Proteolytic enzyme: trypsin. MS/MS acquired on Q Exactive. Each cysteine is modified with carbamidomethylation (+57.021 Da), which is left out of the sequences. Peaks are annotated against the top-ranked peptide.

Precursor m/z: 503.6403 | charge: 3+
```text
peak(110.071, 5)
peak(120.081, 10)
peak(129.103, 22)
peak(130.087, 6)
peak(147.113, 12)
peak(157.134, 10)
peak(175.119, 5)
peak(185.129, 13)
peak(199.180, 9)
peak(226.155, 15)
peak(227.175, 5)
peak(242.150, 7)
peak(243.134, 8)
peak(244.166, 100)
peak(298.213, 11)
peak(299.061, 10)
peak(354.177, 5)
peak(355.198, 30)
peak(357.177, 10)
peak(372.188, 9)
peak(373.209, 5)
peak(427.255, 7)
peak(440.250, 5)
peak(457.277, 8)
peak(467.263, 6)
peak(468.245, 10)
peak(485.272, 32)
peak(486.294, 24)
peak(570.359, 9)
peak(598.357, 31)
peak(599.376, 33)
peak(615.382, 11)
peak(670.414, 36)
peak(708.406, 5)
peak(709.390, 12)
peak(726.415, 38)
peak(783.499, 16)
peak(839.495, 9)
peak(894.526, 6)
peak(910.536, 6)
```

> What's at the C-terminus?
K, that is, lysine.

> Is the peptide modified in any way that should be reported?
No, none to report.

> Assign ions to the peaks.
147.113 → y1 +K
244.166 → y2 +P
373.209 → y3 +E
486.294 → y4 +L
599.376 → y5 +I
670.414 → y6 +A
783.499 → y7 +L
372.188 → b3 +KNE
485.272 → b4 +I
598.357 → b5 +L
726.415 → b6 +Q
839.495 → b7 +L
910.536 → b8 +A
129.103 → y1-H2O
130.087 → y1-NH3
226.155 → y2-H2O
355.198 → y3-H2O
894.526 → y8-NH3
354.177 → b3-H2O
467.263 → b4-H2O
468.245 → b4-NH3
708.406 → b6-H2O
709.390 → b6-NH3
457.277 → a4
570.359 → a5
157.134 → internal-LA-CO
185.129 → internal-LA
199.180 → internal-IL-CO
227.175 → internal-IL
242.150 → internal-LQ
243.134 → internal-EI
298.213 → internal-LAI
357.177 → internal-NEI
427.255 → internal-AILE

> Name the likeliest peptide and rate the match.
KNEILQLAILEPK - 99%

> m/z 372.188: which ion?
What appears at m/z 372.188 is b3, namely the first 3 residues (KNE), charge 1+.

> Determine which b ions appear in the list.
b3, b4, b5, b6, b7 and b8.